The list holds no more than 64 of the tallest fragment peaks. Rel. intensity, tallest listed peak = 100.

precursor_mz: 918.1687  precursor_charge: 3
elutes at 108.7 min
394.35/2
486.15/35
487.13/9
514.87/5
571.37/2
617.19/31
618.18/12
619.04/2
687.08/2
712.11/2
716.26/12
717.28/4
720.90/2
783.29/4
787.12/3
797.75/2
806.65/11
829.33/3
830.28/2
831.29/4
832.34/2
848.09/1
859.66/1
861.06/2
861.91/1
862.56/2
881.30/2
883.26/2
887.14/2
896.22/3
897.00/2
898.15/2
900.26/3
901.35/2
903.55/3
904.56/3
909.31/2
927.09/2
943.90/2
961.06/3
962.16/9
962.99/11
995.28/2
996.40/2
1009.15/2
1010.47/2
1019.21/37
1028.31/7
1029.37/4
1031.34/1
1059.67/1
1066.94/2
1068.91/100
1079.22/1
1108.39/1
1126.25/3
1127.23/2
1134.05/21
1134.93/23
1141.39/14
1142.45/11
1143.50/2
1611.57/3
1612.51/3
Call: (tmt)-C(cam)VNIAQLLPQEDLEALVMPTLR
Probability correct: 0.90
Modifications: a TMT 6/10/11-plex tag on the N-terminus and carbamidomethylation on C1 | Formula: C118[13C]4H207N30[15N]O36S2 | Calculated monoisotopic mass: 2751.4866 Da | Precursor mass error: -0.8 ppm | Share of listed intensity explained: 73% | Bonds covered: 8 of 21 | Protein match: Serine/threonine-protein phosphatase 2A 65 kDa regulatory subunit A alpha isoform (Ppp2r1a, Q76MZ3) | Cleavage: one end was not made by the enzyme | Stretches of unproven order: C1-A5, Q6-L7, P9-D12, L13-E14, L16-V17, P19-R22
Annotation: 486.15 y4 | 487.13 y4 isotope | 617.19 y5 | 618.18 y5 isotope | 716.26 y6 or b4 | 787.12 b5 | 806.65 y14++ | 829.33 y7 | 883.26 y8-NH3 | 900.26 y8 | 927.09 b14++ | 962.99 b15++ | 1019.21 y18++ or b16++ | 1028.31 b7 | 1068.91 b17++ | 1134.05 b18++ | 1141.39 b8 | 1142.45 y10 | 1143.50 y10 isotope | 1611.57 y14 | 1612.51 y14 isotope

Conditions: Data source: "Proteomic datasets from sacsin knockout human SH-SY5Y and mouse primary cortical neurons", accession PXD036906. Sample source (organism): Mus musculus. The sample was digested using trypsin. Fragmentation = CID. Expect fragment mass errors of up to 0.5 m/z.